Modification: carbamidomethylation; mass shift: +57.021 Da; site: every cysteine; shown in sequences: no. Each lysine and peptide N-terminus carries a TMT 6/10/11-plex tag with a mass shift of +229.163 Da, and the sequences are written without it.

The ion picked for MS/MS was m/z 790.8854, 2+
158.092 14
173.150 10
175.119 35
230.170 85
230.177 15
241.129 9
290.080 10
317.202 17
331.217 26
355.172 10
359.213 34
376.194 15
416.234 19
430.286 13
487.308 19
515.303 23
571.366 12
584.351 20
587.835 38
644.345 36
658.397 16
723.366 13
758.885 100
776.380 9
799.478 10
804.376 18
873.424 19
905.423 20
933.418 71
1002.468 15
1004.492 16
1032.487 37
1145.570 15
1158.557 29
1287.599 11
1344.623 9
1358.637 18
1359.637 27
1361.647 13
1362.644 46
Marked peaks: y1 +R 175.119; b1 +E 359.213; b2 +G 416.234; b3 +V 515.303; b4 +E 644.345; b5 +C 804.376; b6 +E 933.418; b7 +V 1032.487; b8 +I 1145.570; y1-NH3 158.092; y5-CH4SO 584.351; y7-CH4SO 873.424; y8-CH4SO 1002.468; y10-CH4SO 1158.557; a1 331.217; a3 487.308; a5 776.380; a6 905.423; a7 1004.492; precursor-CH4SO²⁺ 758.885; tag ion 230.170
Sequence: EGVECEVINM(+15.99)R, probability 99%
Mods: oxidation on M10
Elemental formula: C61[13C]4H110N17[15N]O23S2
Intensity explained: 68%
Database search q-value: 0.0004
From protein: Pyruvate dehydrogenase E1 component subunit beta, mitochondrial (PDHB, P11177)
Position in protein: 259-269
Neutral mass: 1579.756 Da
Order not shown by the fragments: N9-M10

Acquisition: The sample was prepared from Homo sapiens. The sample: run type: fraction series; material: cells; fraction: 2. Protein cleavage by trypsin. Instrument = Q Exactive HF; fragmentation = HCD.